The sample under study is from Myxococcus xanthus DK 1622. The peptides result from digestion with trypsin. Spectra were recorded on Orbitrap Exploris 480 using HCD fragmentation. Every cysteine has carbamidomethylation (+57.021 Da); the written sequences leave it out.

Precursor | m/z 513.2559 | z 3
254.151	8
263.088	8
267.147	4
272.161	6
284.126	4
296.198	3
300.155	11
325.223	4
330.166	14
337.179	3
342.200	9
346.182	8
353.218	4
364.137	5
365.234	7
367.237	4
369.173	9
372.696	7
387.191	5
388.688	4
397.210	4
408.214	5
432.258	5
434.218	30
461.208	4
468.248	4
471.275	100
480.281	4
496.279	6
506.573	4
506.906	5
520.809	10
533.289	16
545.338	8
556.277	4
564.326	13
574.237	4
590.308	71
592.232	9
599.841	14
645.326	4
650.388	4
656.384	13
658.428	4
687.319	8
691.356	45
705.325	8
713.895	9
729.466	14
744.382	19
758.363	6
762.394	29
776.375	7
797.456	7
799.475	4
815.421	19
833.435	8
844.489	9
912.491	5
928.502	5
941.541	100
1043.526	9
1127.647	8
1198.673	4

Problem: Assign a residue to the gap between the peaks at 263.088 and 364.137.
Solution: Taking the difference yields 101.049, in agreement with threonine (T), residue mass 101.048.

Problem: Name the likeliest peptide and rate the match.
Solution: MMTLDLAATGVCVR
How sure: secure, 99%
Runners-up: none in contention

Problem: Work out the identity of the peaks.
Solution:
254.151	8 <?>
263.088	8 <b2+>
267.147	4 <y4++>
272.161	6 <?>
284.126	4 <?>
296.198	3 <?>
300.155	11 <int DLA>
325.223	4 <?>
330.166	14 <int TLD>
337.179	3 <y6-H2O++>
342.200	9 <int LDL>
346.182	8 <y6++>
353.218	4 <?>
364.137	5 <b3+>
365.234	7 <?>
367.237	4 <?>
369.173	9 <?>
372.696	7 <y7-H2O++>
387.191	5 <?>
388.688	4 <?>
397.210	4 <?>
408.214	5 <y8-H2O++>
432.258	5 <?>
434.218	30 <y3+>
461.208	4 <int MTLD>
468.248	4 <?>
471.275	100 <?>
480.281	4 <?>
496.279	6 <?>
506.573	4 <?>
506.906	5 <?>
520.809	10 <?>
533.289	16 <y4+>
545.338	8 <?>
556.277	4 <?>
564.326	13 <?>
574.237	4 <b5-H2O+>
590.308	71 <y5+>
592.232	9 <?>
599.841	14 <?>
645.326	4 <?>
650.388	4 <?>
656.384	13 <?>
658.428	4 <?>
687.319	8 <b6-H2O+>
691.356	45 <y6+>
705.325	8 <?>
713.895	9 <?>
729.466	14 <?>
744.382	19 <y7-H2O+>
758.363	6 <b7-H2O+>
762.394	29 <y7+>
776.375	7 <b7+>
797.456	7 <?>
799.475	4 <?>
815.421	19 <y8-H2O+>
833.435	8 <y8+>
844.489	9 <?>
912.491	5 <?>
928.502	5 <y9-H2O+>
941.541	100 <?>
1043.526	9 <y10-H2O+>
1127.647	8 <?>
1198.673	4 <?>

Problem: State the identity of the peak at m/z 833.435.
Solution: The signal at m/z 833.435 is annotated y8+: the last 8 residues (AATGVCVR), charge 1+.

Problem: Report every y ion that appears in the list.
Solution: y3, y4, y5, y6, y7 and y8.

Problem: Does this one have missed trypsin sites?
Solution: Missed cleavages: none.

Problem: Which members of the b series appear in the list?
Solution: b2, b3 and b7.